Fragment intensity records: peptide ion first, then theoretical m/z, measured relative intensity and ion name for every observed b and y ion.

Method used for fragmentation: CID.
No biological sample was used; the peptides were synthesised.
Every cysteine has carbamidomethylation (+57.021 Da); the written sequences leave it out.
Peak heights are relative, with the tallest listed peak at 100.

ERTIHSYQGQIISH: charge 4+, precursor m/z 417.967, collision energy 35
mass = 122.058 | i = 1 | ion = y2^2
mass = 156.077 | i = 12 | ion = y1
mass = 178.600 | i = 5 | ion = y3^2
mass = 194.103 | i = 1 | ion = b3^2
mass = 213.119 | i = 1 | ion = b5^3
mass = 235.142 | i = 18 | ion = y4^2
mass = 242.129 | i = 2 | ion = b6^3
mass = 243.109 | i = 13 | ion = y2
mass = 250.645 | i = 1 | ion = b4^2
mass = 286.151 | i = 1 | ion = b2
mass = 296.484 | i = 1 | ion = b7^3
mass = 299.171 | i = 6 | ion = y5^2
mass = 319.174 | i = 13 | ion = b5^2
mass = 327.682 | i = 6 | ion = y6^2
mass = 339.170 | i = 17 | ion = b8^3
mass = 356.193 | i = 85 | ion = y3
mass = 358.177 | i = 25 | ion = b9^3
mass = 362.690 | i = 1 | ion = b6^2
mass = 387.199 | i = 3 | ion = b3
mass = 390.528 | i = 5 | ion = y10^3
mass = 391.711 | i = 14 | ion = y7^2
mass = 400.863 | i = 90 | ion = b10^3
mass = 428.223 | i = 2 | ion = y11^3
mass = 438.558 | i = 30 | ion = b11^3
mass = 444.222 | i = 5 | ion = b7^2
mass = 461.905 | i = 2 | ion = y12^3
mass = 469.277 | i = 90 | ion = y4
mass = 473.243 | i = 3 | ion = y8^2
mass = 476.253 | i = 13 | ion = b12^3
mass = 500.283 | i = 6 | ion = b4
mass = 505.263 | i = 15 | ion = b13^3
mass = 508.251 | i = 46 | ion = b8^2
mass = 516.759 | i = 5 | ion = y9^2
mass = 536.762 | i = 56 | ion = b9^2
mass = 585.289 | i = 3 | ion = y10^2
mass = 597.336 | i = 3 | ion = y5
mass = 600.791 | i = 100 | ion = b10^2
mass = 637.342 | i = 8 | ion = b5
mass = 654.357 | i = 1 | ion = y6
mass = 657.333 | i = 21 | ion = b11^2
mass = 692.354 | i = 1 | ion = y12^2
mass = 713.875 | i = 1 | ion = b12^2
mass = 724.374 | i = 1 | ion = b6
mass = 757.392 | i = 1 | ion = b13^2
mass = 782.416 | i = 1 | ion = y7
mass = 887.437 | i = 1 | ion = b7

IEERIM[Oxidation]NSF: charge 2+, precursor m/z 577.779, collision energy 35
mass = 166.086 | i = 2 | ion = y1
mass = 243.134 | i = 21 | ion = b2
mass = 253.118 | i = 12 | ion = y2
mass = 367.161 | i = 13 | ion = y3
mass = 372.177 | i = 3 | ion = b3
mass = 392.195 | i = 1 | ion = y6^2
mass = 394.702 | i = 3 | ion = b6^2
mass = 451.724 | i = 7 | ion = b7^2
mass = 456.716 | i = 1 | ion = y7^2
mass = 495.240 | i = 100 | ion = b8^2
mass = 514.197 | i = 15 | ion = y4
mass = 521.237 | i = 5 | ion = y8^2
mass = 528.278 | i = 14 | ion = b4
mass = 627.281 | i = 7 | ion = y5
mass = 641.362 | i = 24 | ion = b5
mass = 783.382 | i = 6 | ion = y6
mass = 788.397 | i = 42 | ion = b6
mass = 902.440 | i = 27 | ion = b7
mass = 912.424 | i = 39 | ion = y7
mass = 989.472 | i = 14 | ion = b8
mass = 1041.467 | i = 6 | ion = y8

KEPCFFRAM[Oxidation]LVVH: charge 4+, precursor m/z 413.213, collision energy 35
mass = 128.076 | i = 1 | ion = y2^2
mass = 156.077 | i = 8 | ion = y1
mass = 177.610 | i = 1 | ion = y3^2
mass = 234.152 | i = 1 | ion = y4^2
mass = 255.145 | i = 2 | ion = y2
mass = 258.118 | i = 9 | ion = b4^2
mass = 258.145 | i = 9 | ion = b2
mass = 281.162 | i = 1 | ion = y7^3
mass = 307.670 | i = 1 | ion = y5^2
mass = 322.494 | i = 2 | ion = b7^3
mass = 330.185 | i = 5 | ion = y8^3
mass = 331.652 | i = 7 | ion = b5^2
mass = 343.189 | i = 1 | ion = y6^2
mass = 346.173 | i = 1 | ion = b8^3
mass = 354.214 | i = 3 | ion = y3
mass = 355.198 | i = 2 | ion = b3
mass = 379.208 | i = 9 | ion = y9^3
mass = 395.184 | i = 15 | ion = b9^3
mass = 405.186 | i = 9 | ion = b6^2
mass = 421.239 | i = 9 | ion = y7^2
mass = 432.551 | i = 2 | ion = y10^3
mass = 432.879 | i = 2 | ion = b10^3
mass = 464.902 | i = 6 | ion = y11^3
mass = 465.902 | i = 2 | ion = b11^3
mass = 467.298 | i = 4 | ion = y4
mass = 483.237 | i = 2 | ion = b7^2
mass = 494.773 | i = 100 | ion = y8^2
mass = 498.925 | i = 2 | ion = b12^3
mass = 515.228 | i = 22 | ion = b4
mass = 518.755 | i = 3 | ion = b8^2
mass = 568.308 | i = 35 | ion = y9^2
mass = 592.273 | i = 4 | ion = b9^2
mass = 614.333 | i = 1 | ion = y5
mass = 648.323 | i = 1 | ion = y10^2
mass = 648.815 | i = 2 | ion = b10^2
mass = 662.297 | i = 2 | ion = b5
mass = 685.370 | i = 1 | ion = y6
mass = 698.349 | i = 1 | ion = b11^2
mass = 761.371 | i = 1 | ion = y12^2
mass = 841.471 | i = 1 | ion = y7
mass = 965.466 | i = 1 | ion = b7

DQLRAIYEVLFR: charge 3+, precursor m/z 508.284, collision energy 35
mass = 175.119 | i = 6 | ion = y1
mass = 218.139 | i = 2 | ion = y3^2
mass = 244.093 | i = 11 | ion = b2
mass = 257.143 | i = 1 | ion = b4^2
mass = 267.674 | i = 9 | ion = y4^2
mass = 322.187 | i = 65 | ion = y2
mass = 332.195 | i = 5 | ion = y5^2
mass = 349.203 | i = 19 | ion = b6^2
mass = 357.177 | i = 2 | ion = b3
mass = 413.727 | i = 41 | ion = y6^2
mass = 430.735 | i = 37 | ion = b7^2
mass = 435.271 | i = 82 | ion = y3
mass = 470.269 | i = 2 | ion = y7^2
mass = 495.256 | i = 73 | ion = b8^2
mass = 505.787 | i = 1 | ion = y8^2
mass = 513.278 | i = 2 | ion = b4
mass = 534.340 | i = 54 | ion = y4
mass = 544.790 | i = 100 | ion = b9^2
mass = 583.838 | i = 21 | ion = y9^2
mass = 584.315 | i = 21 | ion = b5
mass = 601.332 | i = 50 | ion = b10^2
mass = 640.380 | i = 49 | ion = y10^2
mass = 663.382 | i = 39 | ion = y5
mass = 674.867 | i = 6 | ion = b11^2
mass = 697.399 | i = 33 | ion = b6
mass = 704.409 | i = 1 | ion = y11^2
mass = 826.446 | i = 33 | ion = y6
mass = 860.462 | i = 10 | ion = b7
mass = 939.530 | i = 1 | ion = y7
mass = 989.505 | i = 16 | ion = b8
mass = 1010.567 | i = 1 | ion = y8
mass = 1088.573 | i = 5 | ion = b9
mass = 1201.658 | i = 1 | ion = b10

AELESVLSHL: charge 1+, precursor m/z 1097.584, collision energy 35
mass = 314.171 | i = 2 | ion = b3
mass = 356.193 | i = 20 | ion = y3
mass = 443.214 | i = 6 | ion = b4
mass = 469.277 | i = 38 | ion = y4
mass = 530.246 | i = 5 | ion = b5
mass = 568.345 | i = 14 | ion = y5
mass = 629.314 | i = 19 | ion = b6
mass = 655.377 | i = 36 | ion = y6
mass = 742.398 | i = 15 | ion = b7
mass = 784.420 | i = 16 | ion = y7
mass = 829.430 | i = 18 | ion = b8
mass = 897.504 | i = 46 | ion = y8
mass = 966.489 | i = 100 | ion = b9
mass = 1026.547 | i = 2 | ion = y9

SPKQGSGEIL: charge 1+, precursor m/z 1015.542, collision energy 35
mass = 313.187 | i = 2 | ion = b3
mass = 374.229 | i = 1 | ion = y3
mass = 431.250 | i = 1 | ion = y4
mass = 441.246 | i = 10 | ion = b4
mass = 498.267 | i = 4 | ion = b5
mass = 518.282 | i = 1 | ion = y5
mass = 575.304 | i = 1 | ion = y6
mass = 585.299 | i = 4 | ion = b6
mass = 642.321 | i = 3 | ion = b7
mass = 703.362 | i = 13 | ion = y7
mass = 771.363 | i = 27 | ion = b8
mass = 831.457 | i = 100 | ion = y8
mass = 884.447 | i = 74 | ion = b9
mass = 928.510 | i = 5 | ion = y9

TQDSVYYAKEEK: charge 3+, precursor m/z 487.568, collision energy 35
mass = 147.113 | i = 1 | ion = y1
mass = 203.103 | i = 1 | ion = y3^2
mass = 230.114 | i = 12 | ion = b2
mass = 267.150 | i = 1 | ion = y4^2
mass = 276.155 | i = 5 | ion = y2
mass = 302.669 | i = 1 | ion = y5^2
mass = 345.140 | i = 2 | ion = b3
mass = 384.200 | i = 1 | ion = y6^2
mass = 405.198 | i = 1 | ion = y3
mass = 432.173 | i = 1 | ion = b4
mass = 465.732 | i = 4 | ion = y7^2
mass = 515.266 | i = 2 | ion = y8^2
mass = 528.753 | i = 1 | ion = b9^2
mass = 531.241 | i = 1 | ion = b5
mass = 533.293 | i = 1 | ion = y4
mass = 558.782 | i = 15 | ion = y9^2
mass = 593.275 | i = 5 | ion = b10^2
mass = 604.330 | i = 2 | ion = y5
mass = 616.296 | i = 100 | ion = y10^2
mass = 657.796 | i = 3 | ion = b11^2
mass = 680.325 | i = 7 | ion = y11^2
mass = 694.304 | i = 1 | ion = b6
mass = 767.393 | i = 2 | ion = y6
mass = 857.368 | i = 1 | ion = b7
mass = 928.405 | i = 1 | ion = b8
mass = 930.457 | i = 1 | ion = y7
mass = 1056.500 | i = 1 | ion = b9